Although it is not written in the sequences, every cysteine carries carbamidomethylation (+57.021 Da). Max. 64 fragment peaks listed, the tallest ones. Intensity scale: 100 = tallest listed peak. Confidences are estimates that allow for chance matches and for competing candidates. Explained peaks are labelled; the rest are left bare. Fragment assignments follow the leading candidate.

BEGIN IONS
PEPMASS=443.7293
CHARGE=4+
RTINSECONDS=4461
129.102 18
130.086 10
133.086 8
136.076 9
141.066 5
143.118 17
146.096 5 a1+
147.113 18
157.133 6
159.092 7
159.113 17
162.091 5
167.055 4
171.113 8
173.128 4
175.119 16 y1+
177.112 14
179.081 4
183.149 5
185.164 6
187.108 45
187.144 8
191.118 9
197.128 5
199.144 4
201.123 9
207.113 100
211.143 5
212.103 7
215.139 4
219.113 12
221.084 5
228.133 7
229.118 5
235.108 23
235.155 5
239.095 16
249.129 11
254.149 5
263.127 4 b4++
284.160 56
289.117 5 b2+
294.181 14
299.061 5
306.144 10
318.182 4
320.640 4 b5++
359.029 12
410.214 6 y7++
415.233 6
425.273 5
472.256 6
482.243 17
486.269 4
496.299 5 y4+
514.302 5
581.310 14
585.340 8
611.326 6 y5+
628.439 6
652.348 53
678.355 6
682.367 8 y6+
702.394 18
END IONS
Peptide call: [Delta:H(2)C(2)]-FDVHDVTLHADAIHR
Reliability: 0.35
Alternatives: none

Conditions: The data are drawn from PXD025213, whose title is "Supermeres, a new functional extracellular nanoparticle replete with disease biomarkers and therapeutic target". organism=Homo sapiens. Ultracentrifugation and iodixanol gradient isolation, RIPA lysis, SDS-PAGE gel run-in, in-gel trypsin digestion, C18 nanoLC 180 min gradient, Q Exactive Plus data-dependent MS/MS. The peptides result from digestion with trypsin. The peptide ions were fragmented by HCD; the mass spectrometer was Q Exactive Plus.